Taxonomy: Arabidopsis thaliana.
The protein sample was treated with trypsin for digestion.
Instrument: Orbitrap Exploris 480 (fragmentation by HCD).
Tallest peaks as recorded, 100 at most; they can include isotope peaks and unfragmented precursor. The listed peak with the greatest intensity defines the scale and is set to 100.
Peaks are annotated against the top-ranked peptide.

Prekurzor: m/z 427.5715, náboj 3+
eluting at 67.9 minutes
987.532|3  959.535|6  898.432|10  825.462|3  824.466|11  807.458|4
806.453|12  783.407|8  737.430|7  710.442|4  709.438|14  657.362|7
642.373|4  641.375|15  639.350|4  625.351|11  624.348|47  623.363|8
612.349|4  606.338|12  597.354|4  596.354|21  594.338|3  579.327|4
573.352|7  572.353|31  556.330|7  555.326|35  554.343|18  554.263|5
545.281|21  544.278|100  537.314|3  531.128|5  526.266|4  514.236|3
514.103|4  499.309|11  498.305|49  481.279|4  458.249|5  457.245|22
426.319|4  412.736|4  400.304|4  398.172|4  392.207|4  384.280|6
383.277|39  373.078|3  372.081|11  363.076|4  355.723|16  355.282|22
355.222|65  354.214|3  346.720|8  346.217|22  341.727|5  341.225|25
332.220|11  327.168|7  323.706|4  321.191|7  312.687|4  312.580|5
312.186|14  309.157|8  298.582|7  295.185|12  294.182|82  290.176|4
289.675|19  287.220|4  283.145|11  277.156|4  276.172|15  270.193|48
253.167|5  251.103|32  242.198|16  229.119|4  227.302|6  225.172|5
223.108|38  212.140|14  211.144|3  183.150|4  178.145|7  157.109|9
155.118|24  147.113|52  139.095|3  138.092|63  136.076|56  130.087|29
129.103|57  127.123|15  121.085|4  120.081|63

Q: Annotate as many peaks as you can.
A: y1 +K at 147.113; y2 +F at 294.182; y3 +Y at 457.245; y4 +S at 544.278; y5 +I at 657.362; y7 +GS(-18.01) at 783.407; y7^2 at 392.207; y8 +D at 898.432; b2 +RL at 270.193; b3 +I at 383.277; b4 +D at 498.305; b5 +G at 555.326; b6 +S(-18.01) at 624.348; b7 +I at 737.430; b8 +S at 824.466; b8^2 at 412.736; b9 +Y at 987.532; y1-18 at 129.103; y1-17 at 130.087; y2-18 at 276.172; y2-17 at 277.156; y4-18 at 526.266; y5-18 at 639.350; b2-17 at 253.167; b4-17 at 481.279; b5-18 at 537.314; b6-18 at 606.338; b8-18 at 806.453; a2 at 242.198; a3 at 355.282; a6 at 596.354; a7 at 709.438; a9 at 959.535; internal-SY-28 at 223.108; internal-ID at 229.119; internal-SY at 251.103; internal-GS(-18.01)IS at 327.168; internal-SYF at 398.172; imm. F at 120.081; imm. Y at 136.076; imm. F isotope at 121.085; y2 isotope at 295.185; b3 isotope at 384.280; y3 isotope at 458.249; b4 isotope at 499.309; y4 isotope at 545.281; b5 isotope at 556.330; a6 isotope at 597.354; b6 isotope at 625.351; a7 isotope at 710.442; b8-18 isotope at 807.458; b8 isotope at 825.462

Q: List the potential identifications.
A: RLIDGS(-18.01)ISYFK, probability 90%